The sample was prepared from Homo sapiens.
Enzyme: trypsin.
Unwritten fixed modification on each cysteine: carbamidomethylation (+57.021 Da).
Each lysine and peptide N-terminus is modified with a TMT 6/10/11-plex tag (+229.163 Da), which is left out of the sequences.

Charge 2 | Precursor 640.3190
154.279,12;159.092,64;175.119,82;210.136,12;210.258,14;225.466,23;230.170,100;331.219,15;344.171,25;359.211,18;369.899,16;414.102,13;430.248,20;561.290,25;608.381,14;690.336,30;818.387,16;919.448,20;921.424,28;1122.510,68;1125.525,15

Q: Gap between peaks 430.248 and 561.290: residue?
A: The difference is 131.042, which corresponds to methionine (M), residue mass 131.040.

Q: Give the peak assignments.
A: 159.09: W immonium, 175.12: y1, 230.17: tag ion, 331.22: a1, 344.17: y2-NH3, 359.21: b1, 430.25: b2, 561.29: b3, 690.34: b4, 818.39: b5, 919.45: b6, 921.42: y7

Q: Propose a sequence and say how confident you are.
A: EAMEQTWR - confident

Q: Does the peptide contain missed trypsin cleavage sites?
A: No, none.

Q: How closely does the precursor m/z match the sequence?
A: That is an error of +0.4 ppm, since the calculated m/z is 640.3188.

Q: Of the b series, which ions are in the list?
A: b1, b2, b3, b4, b5 and b6.

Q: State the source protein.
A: Tyrosine-protein kinase Fgr (FGR, P09769), residues 489 to 496.